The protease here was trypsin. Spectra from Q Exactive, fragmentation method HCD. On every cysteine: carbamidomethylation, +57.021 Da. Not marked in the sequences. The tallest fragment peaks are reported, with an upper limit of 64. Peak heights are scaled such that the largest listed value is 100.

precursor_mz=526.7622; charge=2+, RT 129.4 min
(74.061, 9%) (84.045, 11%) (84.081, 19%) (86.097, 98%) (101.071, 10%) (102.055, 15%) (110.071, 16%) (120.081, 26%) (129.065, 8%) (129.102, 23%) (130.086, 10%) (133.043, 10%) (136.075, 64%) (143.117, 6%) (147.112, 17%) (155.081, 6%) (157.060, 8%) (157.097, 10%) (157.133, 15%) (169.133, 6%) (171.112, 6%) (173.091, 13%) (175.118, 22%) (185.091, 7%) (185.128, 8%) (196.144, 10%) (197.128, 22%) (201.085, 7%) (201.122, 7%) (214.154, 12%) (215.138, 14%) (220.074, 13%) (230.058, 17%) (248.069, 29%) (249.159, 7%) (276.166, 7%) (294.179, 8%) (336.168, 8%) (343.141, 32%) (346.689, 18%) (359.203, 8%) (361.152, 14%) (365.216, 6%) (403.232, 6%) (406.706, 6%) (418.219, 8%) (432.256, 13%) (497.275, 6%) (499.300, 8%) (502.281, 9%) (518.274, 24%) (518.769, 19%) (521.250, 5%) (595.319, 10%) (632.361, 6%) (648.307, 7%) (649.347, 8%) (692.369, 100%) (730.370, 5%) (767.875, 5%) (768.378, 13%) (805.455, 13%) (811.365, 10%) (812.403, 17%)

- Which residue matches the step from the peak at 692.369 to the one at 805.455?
  A gap of 113.086 fits leucine or isoleucine (L/I), residue mass 113.084.

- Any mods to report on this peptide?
  Negative.

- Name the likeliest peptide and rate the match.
  1. CSLPYGLSR | firm

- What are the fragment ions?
  86.097: imm(L/I)
133.043: a1
136.075: imm(Y)
143.117: GL-CO internal
171.112: GL internal
175.118: y1
201.122: SL internal
220.074: a2
230.058: b2-H2O
248.069: b2
343.141: b3-H2O
346.689: y6++
361.152: b3
403.232: y7++
432.256: y4
595.319: y5
692.369: y6
805.455: y7

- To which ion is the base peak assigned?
  The peak at m/z 692.369 is the ion y6, which here means the last 6 residues (PYGLSR), charge 1+.

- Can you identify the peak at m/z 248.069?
  m/z 248.069 is b2: the first 2 residues (CS), charge 1+.